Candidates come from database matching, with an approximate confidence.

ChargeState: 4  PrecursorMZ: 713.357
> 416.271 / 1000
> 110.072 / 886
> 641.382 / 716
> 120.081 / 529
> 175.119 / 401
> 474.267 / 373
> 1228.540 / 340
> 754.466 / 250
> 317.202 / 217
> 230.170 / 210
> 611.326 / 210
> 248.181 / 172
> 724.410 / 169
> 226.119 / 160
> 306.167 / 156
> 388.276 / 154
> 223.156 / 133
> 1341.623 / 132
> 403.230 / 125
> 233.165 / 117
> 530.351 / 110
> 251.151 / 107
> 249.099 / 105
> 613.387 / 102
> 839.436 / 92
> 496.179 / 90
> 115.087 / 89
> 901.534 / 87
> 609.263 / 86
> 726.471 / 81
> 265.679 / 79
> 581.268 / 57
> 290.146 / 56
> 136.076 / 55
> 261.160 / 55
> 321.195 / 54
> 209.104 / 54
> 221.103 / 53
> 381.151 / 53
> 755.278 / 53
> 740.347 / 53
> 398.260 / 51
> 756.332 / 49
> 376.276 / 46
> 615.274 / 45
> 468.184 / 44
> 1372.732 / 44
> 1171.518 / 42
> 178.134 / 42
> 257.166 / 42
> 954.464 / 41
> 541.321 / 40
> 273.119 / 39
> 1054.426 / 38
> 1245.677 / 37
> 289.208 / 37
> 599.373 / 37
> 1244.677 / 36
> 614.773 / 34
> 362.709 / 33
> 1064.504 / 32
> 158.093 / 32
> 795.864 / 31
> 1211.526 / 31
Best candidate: [TMT6plex]-SVPQIFIDDQHIGGC[Carbamidomethyl]DDLHALDR
Posterior probability: 0.99
Calculated monoisotopic mass: 2849.3969 Da | Explained intensity: 84% | Bonds covered: 18 of 22 | Protein match: Glutaredoxin (Synpcc7942_2323, Q31KR6) | Protein's organism: Synechococcus elongatus
Ions assigned:
y1	175.119
y2	290.146
y3	403.230
y4	474.267
y5	611.326
y5 2+	306.167
y6	724.410
y6 2+	362.709
y7	839.436
y8	954.464
y10	1171.518
y11	1228.540
y11 2+	614.773
y12	1341.623
b1	317.202
b2	416.271
b4	641.382
b5	754.466
b6	901.534
b9	1244.677
b10	1372.732
y1-NH3	158.093
y2-NH3	273.119
b2-H2O	398.260
a1	289.208
a2	388.276
a4	613.387
a5	726.471
internal HA	209.104
internal HI-CO	223.156
internal PQ	226.119
internal IF-CO	233.165
internal HI	251.151
internal IF	261.160
internal DQH	381.151
internal DDQH	496.179
H immonium	110.072
F immonium	120.081
tag ion	230.170
y11 2+ isotope	615.274
b9 isotope	1245.677

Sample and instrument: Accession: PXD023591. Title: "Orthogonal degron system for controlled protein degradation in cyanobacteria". The specimen is from Synechococcus elongatus PCC 7942 = FACHB-805. The sample: strain: PCC 7942; method: TMT labelling, nanoLC-MS/MS Q Exactive HF-X, HCD DDA; mixed conditions: uninduced, 2 h induced, 4 h induced degron system (3 replicates each). The protease here was trypsin.